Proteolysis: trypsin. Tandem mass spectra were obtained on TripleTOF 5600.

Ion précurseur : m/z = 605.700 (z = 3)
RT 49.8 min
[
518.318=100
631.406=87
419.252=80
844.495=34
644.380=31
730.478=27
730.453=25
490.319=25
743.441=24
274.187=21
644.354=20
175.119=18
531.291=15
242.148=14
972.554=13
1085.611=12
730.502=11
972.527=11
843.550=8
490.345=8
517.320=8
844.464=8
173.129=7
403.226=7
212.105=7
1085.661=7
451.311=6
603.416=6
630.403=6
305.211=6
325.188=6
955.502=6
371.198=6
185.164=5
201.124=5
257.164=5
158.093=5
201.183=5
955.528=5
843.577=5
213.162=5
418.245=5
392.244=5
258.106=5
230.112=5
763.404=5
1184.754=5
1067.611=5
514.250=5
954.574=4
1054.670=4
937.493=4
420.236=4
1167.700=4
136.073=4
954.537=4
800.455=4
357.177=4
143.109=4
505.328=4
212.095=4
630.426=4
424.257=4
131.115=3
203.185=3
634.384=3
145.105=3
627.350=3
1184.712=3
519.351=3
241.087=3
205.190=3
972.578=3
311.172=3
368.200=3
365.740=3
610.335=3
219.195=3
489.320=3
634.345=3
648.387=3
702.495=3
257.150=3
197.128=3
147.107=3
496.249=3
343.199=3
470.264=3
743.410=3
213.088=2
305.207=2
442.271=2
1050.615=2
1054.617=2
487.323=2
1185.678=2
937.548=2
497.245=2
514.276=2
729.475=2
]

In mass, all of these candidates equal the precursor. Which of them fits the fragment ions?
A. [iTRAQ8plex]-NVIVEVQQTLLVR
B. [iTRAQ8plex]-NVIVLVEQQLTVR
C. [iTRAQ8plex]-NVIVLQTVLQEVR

Choice C ([iTRAQ8plex]-NVIVLQTVLQEVR).

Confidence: almost certain
Peak assignments: {"y1-NH3": 158.093, "internal TV-CO": 173.129, "y1": 175.119, "internal TV": 201.124, "internal QT-H2O": 212.105, "internal QT": 230.112, "y2-NH3": 257.164, "y2": 274.187, "tag ion": 305.211, "internal LQT-H2O": 325.188, "internal LQT": 343.199, "internal QEV": 357.177, "y3": 403.226, "b1": 419.252, "internal VLQE": 470.264, "b2": 518.318, "y4": 531.291, "a3": 603.416, "y5-NH3": 627.350, "b3": 631.406, "y5": 644.380, "b4": 730.478, "y6": 743.441, "b5": 843.550, "y7": 844.495, "y8-H2O": 954.537, "b6-NH3": 954.574, "y8-NH3": 955.528, "y8": 972.554, "b7-H2O": 1054.670, "y9-H2O": 1067.611, "y9": 1085.611, "y10": 1184.712}